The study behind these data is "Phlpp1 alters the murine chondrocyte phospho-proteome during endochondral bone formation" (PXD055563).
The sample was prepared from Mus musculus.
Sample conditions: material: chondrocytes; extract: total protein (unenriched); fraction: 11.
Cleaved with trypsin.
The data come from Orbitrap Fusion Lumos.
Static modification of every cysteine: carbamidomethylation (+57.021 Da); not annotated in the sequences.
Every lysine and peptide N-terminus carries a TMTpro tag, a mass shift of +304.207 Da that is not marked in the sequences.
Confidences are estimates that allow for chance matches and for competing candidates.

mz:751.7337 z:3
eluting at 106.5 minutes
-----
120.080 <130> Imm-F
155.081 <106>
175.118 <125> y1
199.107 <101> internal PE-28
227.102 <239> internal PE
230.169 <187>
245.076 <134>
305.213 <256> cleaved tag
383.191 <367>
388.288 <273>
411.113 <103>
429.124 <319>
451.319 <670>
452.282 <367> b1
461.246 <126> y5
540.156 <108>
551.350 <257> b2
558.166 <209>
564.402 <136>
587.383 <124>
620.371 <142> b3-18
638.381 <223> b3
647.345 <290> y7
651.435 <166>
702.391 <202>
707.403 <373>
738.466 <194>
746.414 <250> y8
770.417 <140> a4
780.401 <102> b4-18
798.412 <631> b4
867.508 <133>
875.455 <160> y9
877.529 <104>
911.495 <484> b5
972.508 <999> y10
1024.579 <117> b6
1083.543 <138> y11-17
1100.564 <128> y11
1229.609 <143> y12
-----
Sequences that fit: {"FVSCLLEQPEVSVTGAGR": "secure"}
Mods: only the fixed ones
Elemental formula: C92[13C]7H162N24[15N]2O31S
Theoretical neutral mass: 2252.1796 Da
Error: -0.1 ppm
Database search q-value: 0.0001